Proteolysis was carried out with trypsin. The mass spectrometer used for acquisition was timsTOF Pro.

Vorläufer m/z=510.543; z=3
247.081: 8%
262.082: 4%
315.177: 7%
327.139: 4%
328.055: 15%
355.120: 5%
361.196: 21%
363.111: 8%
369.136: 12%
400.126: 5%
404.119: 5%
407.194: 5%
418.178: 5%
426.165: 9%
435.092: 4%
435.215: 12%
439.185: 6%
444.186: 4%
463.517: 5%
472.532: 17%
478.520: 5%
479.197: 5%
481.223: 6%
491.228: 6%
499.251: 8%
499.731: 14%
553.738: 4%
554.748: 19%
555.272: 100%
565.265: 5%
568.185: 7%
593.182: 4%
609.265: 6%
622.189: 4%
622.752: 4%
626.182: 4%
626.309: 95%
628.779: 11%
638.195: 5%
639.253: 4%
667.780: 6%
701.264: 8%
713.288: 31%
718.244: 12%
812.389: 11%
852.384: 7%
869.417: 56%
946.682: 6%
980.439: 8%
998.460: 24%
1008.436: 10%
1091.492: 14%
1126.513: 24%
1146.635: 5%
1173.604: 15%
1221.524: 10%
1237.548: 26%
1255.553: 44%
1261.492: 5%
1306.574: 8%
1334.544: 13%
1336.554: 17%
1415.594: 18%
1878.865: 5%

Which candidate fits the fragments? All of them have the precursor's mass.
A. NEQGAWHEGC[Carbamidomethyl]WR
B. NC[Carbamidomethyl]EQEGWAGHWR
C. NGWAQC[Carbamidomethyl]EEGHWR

Answer B: NC[Carbamidomethyl]EQEGWAGHWR. Series b and y, matched ions: 2 for A, 13 for B and 3 for C.

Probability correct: 0.99
Peak assignments: 555.272 -> y4, 626.309 -> y5, 869.417 -> y7, 1255.553 -> y10, 1237.548 -> y10-H2O, 998.460 -> y8, 1126.513 -> y9, 361.196 -> y2, 554.748 -> y9-H2O++, 1415.594 -> y11, 472.532 -> y11+++, 499.731 -> y8++, 435.215 -> y7++, 718.244 -> b6, 812.389 -> y6, 980.439 -> y8-H2O, 852.384 -> y7-NH3, 491.228 -> y8-NH3++, 481.223 -> y3-NH3, 404.119 -> b3, 444.186 -> int(EGWA)